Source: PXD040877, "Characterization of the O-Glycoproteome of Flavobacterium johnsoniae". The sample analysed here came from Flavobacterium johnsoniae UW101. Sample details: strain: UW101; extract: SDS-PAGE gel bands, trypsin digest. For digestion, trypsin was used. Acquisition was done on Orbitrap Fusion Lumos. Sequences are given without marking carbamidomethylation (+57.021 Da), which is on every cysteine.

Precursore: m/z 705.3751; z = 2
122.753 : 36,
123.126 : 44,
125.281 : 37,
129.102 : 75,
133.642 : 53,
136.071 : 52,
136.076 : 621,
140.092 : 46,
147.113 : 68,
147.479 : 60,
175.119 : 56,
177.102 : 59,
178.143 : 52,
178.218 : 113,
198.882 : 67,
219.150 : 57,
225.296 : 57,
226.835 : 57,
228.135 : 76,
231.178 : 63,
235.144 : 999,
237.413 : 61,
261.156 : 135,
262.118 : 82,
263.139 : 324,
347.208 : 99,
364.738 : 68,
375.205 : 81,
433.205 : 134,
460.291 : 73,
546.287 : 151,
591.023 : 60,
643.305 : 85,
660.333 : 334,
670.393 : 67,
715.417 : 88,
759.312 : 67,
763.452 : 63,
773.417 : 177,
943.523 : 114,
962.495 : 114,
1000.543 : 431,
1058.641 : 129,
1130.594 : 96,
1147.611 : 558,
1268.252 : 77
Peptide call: YVFGGLINLGDNK
ID confidence: very high, 99%
Other contenders: -
Precursor error: +0.4 ppm; Bond coverage: 9 of 12; Protein match: Hypothetical lipoprotein (Fjoh_0823, A5FLQ8); Residues: 432-444; Species: Flavobacterium johnsoniae; Measured neutral mass: 1408.736 Da; Order taken from the database: Y1-V2, G5-L6, G10-D11
Fragment assignments:
y1 +K: 147.11
y2 +N: 261.16
y4 +GD: 433.21
y5 +L: 546.29
y6 +N: 660.33
y7 +I: 773.42
y9 +GL: 943.52
y10 +G: 1000.54
y11 +F: 1147.61
b2 +YV: 263.14
y1-H2O: 129.10
y6-NH3: 643.31
y11-NH3: 1130.59
a2: 235.14
IN internal: 228.14
FGG internal: 262.12
FGGL internal: 375.21
immonium Y: 136.08